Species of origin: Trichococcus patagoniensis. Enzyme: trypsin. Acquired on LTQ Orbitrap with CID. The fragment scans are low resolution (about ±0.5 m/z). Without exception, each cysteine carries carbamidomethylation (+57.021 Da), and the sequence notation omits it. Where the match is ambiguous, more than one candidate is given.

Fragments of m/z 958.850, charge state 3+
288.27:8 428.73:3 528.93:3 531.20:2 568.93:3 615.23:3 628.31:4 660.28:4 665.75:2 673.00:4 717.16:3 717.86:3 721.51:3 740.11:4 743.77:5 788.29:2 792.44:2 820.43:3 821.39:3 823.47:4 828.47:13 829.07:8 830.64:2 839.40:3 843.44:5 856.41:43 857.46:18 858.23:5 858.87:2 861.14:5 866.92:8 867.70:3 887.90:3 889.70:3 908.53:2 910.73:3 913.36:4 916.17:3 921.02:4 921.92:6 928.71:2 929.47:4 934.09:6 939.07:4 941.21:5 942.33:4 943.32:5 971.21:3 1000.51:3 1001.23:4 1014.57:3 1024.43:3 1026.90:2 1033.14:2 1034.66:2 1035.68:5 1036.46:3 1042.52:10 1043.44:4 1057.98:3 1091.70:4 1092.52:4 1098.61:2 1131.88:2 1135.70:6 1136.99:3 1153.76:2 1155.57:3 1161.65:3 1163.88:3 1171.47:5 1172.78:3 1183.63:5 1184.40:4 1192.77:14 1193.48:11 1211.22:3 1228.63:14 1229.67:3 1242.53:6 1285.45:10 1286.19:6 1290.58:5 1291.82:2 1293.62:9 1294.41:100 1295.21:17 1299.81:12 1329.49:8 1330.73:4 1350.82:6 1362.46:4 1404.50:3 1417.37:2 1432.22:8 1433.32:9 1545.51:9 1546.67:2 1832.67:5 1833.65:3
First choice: LYDVNSLKVEEAALTGESVPVEKDLR
ID confidence: firm, 99%
Competing matches: n/a
Chemical formula: C126H208N32O44; Backbone bonds with an ion: 17 of 25; Protein match: P-type Ca(2+) transporter (C8U37_10563, A0A2T5IMW7); Residues: 159-184; Species: Trichococcus patagoniensis; Neutral mass: 2873.528 Da
Peak assignments:
ion	m/z
b24++	1294.41
y7	856.41
y22++	1192.77
y11	1228.63
y23+++	828.47
y24++	1299.81
b24-H2O++ or b24-NH3++	1285.45
y9	1042.52
b14	1545.51
y2	288.27
y12	1329.49
b25++	1350.82
y17++	921.92
y21++	1135.70
b11	1290.58
y19++	1035.68
y10	1171.47
y5	660.28
y9 13C	1043.44
y11 13C	1229.67
b9-H2O	1014.57
b10	1161.65
b22++	1172.78
y4	531.20
b7-NH3	788.29
b14 13C	1546.67